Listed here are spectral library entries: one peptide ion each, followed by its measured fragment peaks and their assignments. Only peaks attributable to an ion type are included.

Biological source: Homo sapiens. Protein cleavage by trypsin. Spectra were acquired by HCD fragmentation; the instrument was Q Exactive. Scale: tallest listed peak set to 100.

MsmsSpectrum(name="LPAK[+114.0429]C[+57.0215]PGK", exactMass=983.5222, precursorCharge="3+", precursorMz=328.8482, mzs=np.array([129.103, 130.087, 147.113, 183.150, 186.124, 204.135, 283.177, 301.188, 436.226, 461.219, 774.395]), intensities=np.array([100, 53, 67, 16, 29, 44, 12, 84, 17, 32, 12]), ion=["y1-H2O", "y1-NH3", "y1", "a2", "y2-H2O", "y2", "y3-H2O", "y3", "y7^2", "y4", "y6"])
Estimated probability: 0.99

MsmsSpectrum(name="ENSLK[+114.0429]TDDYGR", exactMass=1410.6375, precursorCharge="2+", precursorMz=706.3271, mzs=np.array([102.056, 175.119, 226.082, 232.141, 244.093, 313.114, 331.125, 395.205, 426.200, 443.260, 475.722, 484.726, 510.231, 575.783, 584.788, 625.260, 726.307, 968.444, 1081.527]), intensities=np.array([8, 15, 26, 15, 12, 34, 13, 54, 13, 6, 7, 17, 27, 7, 7, 31, 100, 42, 11]), ion=["a1", "y1", "b2-H2O", "y2", "b2", "b3-H2O", "b3", "y3", "b4-H2O", "internal-SLK[+114.0429]", "y7-H2O^2", "y7^2", "y4", "y9-H2O^2", "y9^2", "y5", "y6", "y7", "y8"])
Estimated probability: 0.99